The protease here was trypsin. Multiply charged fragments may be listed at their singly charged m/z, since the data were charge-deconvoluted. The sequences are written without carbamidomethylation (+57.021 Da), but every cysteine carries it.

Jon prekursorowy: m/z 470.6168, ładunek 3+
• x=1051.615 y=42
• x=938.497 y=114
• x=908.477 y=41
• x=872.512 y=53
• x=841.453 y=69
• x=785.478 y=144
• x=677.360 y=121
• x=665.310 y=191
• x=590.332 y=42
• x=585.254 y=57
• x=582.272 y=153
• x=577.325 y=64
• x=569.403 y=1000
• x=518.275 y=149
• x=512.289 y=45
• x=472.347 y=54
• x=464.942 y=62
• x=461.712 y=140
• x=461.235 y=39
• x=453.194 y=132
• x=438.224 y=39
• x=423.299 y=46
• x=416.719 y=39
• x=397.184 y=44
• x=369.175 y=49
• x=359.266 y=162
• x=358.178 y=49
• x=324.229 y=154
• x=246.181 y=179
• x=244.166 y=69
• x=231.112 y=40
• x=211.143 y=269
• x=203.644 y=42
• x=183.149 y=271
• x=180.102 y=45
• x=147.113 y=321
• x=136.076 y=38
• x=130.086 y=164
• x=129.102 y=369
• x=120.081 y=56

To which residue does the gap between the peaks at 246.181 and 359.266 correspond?
The spacing of 113.085 matches leucine or isoleucine (L/I), whose residue mass is 113.084.

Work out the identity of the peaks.
147.113 (y(1) +K), 246.181 (y(2) +V), 359.266 (y(3) +I), 472.347 (y(4) +I), 569.403 (y(5) +P), 785.478 (y(7) +SE), 872.512 (y(8) +S), 577.325 (y(11)^2+ +PPS), 129.102 (b(2)^2+ +KK), 938.497 (b(9)), 130.086 (y(1)-NH3), 461.235 (b(9)-NH3^2+), 464.942 (prec-NH3^3+), 183.149 (int. PI-CO), 211.143 (int. PI), 324.229 (int. PII), 369.175 (int. PPSS), 423.299 (int. PIIV), 585.254 (int. PPSSSE)

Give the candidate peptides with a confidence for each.
KKPPSSSEPIIVK, almost certain

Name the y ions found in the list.
y1, y2, y3, y4, y5, y7, y8 and y11.